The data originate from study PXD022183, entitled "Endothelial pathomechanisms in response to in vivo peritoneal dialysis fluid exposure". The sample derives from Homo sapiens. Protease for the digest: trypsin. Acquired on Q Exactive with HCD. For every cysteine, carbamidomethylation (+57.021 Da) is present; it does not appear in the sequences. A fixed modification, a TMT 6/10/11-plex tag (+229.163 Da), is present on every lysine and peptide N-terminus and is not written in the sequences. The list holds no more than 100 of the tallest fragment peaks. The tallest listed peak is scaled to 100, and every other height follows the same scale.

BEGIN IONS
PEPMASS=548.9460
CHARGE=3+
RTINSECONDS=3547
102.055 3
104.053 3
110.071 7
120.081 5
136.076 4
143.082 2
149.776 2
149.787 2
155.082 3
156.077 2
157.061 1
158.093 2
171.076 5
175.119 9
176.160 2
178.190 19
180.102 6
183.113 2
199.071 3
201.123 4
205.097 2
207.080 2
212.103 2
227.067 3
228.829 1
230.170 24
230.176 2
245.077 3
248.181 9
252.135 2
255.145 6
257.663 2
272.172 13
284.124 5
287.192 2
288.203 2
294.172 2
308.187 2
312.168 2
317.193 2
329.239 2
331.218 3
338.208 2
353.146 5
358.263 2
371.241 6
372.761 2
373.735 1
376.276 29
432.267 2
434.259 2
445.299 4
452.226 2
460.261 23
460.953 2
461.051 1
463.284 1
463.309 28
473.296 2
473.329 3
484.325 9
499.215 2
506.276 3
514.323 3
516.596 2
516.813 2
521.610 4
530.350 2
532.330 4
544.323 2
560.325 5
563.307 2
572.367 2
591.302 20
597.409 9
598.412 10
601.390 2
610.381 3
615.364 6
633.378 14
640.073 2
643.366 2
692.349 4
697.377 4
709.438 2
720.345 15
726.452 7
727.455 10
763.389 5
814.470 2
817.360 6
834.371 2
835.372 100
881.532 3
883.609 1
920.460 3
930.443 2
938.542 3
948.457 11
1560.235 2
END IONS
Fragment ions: 376.276 = y_1 +K, 463.309 = y_2 +S, 697.377 = y_4 +M[+15.9949]S, 331.218 = b_1 +T, 460.261 = b_2 +E, 591.302 = b_3 +M, 720.345 = b_4 +E, 835.372 = b_5 +D, 948.457 = b_6 +L, 358.263 = y_1-H2O, 445.299 = y_2-H2O, 532.330 = y_3-H2O, 633.378 = y_4-CH4SO, 817.360 = b_5-H2O, 930.443 = b_6-H2O, 432.267 = a_2, 563.307 = a_3, 692.349 = a_4, 920.460 = a_6, 227.067 = int. ED-H2O, 245.077 = int. ED, 102.055 = immonium E, 104.053 = immonium M, 230.170 = cleaved tag
Leading candidate: TEMEDLM[+15.9949]SSK (99%)
Theoretical neutral mass: 1643.8152 Da
Explained intensity: 53%
Taxon: Homo sapiens
Precursor neutral mass: 1643.816 Da